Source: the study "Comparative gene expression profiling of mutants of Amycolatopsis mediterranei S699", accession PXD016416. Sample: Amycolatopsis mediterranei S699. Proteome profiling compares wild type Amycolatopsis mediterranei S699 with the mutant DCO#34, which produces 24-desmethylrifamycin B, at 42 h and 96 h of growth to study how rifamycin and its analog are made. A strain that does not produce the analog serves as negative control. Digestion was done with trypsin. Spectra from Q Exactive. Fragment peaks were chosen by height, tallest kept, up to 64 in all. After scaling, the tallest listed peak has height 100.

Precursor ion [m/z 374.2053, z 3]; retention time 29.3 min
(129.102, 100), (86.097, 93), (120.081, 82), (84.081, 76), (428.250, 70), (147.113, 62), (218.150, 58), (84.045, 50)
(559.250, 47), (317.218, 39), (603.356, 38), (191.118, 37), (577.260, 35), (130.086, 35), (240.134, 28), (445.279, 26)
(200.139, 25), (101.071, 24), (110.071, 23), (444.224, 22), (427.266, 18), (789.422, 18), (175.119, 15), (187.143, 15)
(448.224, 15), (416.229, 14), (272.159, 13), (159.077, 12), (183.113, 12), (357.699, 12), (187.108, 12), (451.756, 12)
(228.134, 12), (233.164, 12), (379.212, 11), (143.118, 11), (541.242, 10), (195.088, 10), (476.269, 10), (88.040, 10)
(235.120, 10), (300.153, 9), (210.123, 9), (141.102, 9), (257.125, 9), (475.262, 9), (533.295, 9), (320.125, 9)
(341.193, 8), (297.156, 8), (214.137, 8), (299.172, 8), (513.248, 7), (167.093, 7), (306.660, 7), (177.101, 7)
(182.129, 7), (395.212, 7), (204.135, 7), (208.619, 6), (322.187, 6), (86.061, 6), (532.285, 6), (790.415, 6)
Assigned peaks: y1 +K = 147.113; y2 +A = 218.150; y3 +V = 317.218; y4 +Q = 445.279; b5 = 577.260; y1-18 = 129.102; y1-17 = 130.086; y2-18 = 200.139; y4-18 = 427.266; y4-17 = 428.250; y7-17(2+) = 395.212; b2-18 = 240.134; b3-18 = 297.156; b4-18 = 444.224; b5-18 = 559.250; internal QVA = 299.172; internal GFD = 320.125; imm E-18 = 84.045; imm K-17 = 84.081; imm D = 88.040; imm Q = 101.071; imm F = 120.081
Best candidate: EKGFDVQVAK
Certainty: very strong, 99%
Elemental formula: C50H81N13O16
Calculated monoisotopic mass: 1119.5924 Da
Precursor mass error: +1.5 ppm
Intensity explained: 59%
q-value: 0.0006
Precursor neutral mass: 1119.594 Da